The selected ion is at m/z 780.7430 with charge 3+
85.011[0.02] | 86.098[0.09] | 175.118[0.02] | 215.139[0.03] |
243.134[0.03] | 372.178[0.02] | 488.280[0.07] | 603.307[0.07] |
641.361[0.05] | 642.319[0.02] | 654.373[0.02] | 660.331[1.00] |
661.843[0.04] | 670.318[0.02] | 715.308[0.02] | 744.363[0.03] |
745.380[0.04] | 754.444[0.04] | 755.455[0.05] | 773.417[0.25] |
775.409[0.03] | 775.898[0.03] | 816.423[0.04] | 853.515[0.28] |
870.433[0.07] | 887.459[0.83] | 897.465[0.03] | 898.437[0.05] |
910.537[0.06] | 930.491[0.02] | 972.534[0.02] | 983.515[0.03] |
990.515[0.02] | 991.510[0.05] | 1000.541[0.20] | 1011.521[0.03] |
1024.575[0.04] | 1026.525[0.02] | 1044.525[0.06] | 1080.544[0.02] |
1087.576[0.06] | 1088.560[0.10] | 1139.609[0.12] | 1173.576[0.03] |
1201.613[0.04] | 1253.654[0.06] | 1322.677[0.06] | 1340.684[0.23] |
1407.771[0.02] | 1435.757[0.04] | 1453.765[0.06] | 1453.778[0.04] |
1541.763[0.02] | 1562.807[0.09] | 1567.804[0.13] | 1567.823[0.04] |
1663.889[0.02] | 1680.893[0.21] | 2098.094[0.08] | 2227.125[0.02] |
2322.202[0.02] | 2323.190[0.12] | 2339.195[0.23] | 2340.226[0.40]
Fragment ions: 175.118 = y1; 488.280 = y4; 603.307 = y5; 660.331 = y6; 773.417 = y7; 887.459 = y8; 1000.541 = y9; 1087.576 = y10; 1201.613 = y11; 744.363 = y14^2; 2098.094 = y19; 2227.125 = y20; 243.134 = b2; 372.178 = b3; 641.361 = b5; 754.444 = b6; 853.515 = b7; 910.537 = b8; 1024.575 = b9; 1139.609 = b10; 1253.654 = b11; 1340.684 = b12; 1453.765 = b13; 1567.804 = b14; 1680.893 = b15; 991.510 = b18^2; 642.319 = y6-H2O; 870.433 = y8-NH3; 983.515 = y9-NH3; 1322.677 = b12-H2O; 661.843 = b12-H2O^2; 1435.757 = b13-H2O; 775.409 = b14-H2O^2; 775.898 = b14-NH3^2; 215.139 = a2; 2340.226 = p; 86.098 = L/I immonium
Candidate peptides:
1. IEELRLVGNDNSLNIGDEIAR [99%]
Mass error: -0.4 ppm | Share of listed intensity explained: 80% | Bonds covered: 18 of 20 | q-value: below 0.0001 | From protein: Acetyl-coenzyme A carboxylase carboxyl transferase subunit alpha (accA, C3K6H2) | Location: 19-39 | Precursor neutral mass: 2339.207 Da | Order taken from the database: L4-R5, I19-A20

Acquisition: The sample was taken from Pseudomonas fluorescens. Experimental condition: material: cells; medium: BHI broth; time: 24 h growth; extract: whole-cell lysate, tryptic digest. Peptides were produced with trypsin as the protease. For these measurements the instrument was TripleTOF 6600.